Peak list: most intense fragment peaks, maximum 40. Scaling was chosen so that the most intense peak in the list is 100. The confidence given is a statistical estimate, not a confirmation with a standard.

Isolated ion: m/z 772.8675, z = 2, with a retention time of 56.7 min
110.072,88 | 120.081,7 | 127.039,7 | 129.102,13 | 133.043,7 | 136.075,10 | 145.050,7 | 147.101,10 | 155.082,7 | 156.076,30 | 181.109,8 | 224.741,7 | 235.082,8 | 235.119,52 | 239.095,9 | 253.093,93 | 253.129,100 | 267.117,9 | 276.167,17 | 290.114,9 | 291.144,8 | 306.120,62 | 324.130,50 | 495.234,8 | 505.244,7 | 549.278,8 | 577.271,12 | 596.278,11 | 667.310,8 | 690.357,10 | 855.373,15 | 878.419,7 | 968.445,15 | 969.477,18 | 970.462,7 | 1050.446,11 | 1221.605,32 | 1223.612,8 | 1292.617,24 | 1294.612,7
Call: HDAPGVLGMATGGQPH (very high)
Formula: C65H101N21O21S
Calculated monoisotopic mass: 1543.7202 Da
Bonds covered: 9 of 15
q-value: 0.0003
Measured neutral mass: 1543.720 Da
Termini: one end was not made by the enzyme
Residues whose order the peaks leave open: H1-D2, P4-V6, G8-M9, G12-Q14
Peak assignments:
110.072: imm H
155.082: internal PG
156.076: y1
235.082: b2-H2O
235.119: y2-H2O
253.093: b2
253.129: y2
306.120: b3-H2O
324.130: b3
495.234: y5
549.278: a6
577.271: b6
596.278: y6
667.310: y7
690.357: b7
855.373: y9
878.419: b9
1221.605: y13

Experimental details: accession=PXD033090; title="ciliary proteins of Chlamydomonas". Species of origin: Chlamydomonas reinhardtii. Digestion of the proteins employed trypsin. Setup: Q Exactive HF, HCD.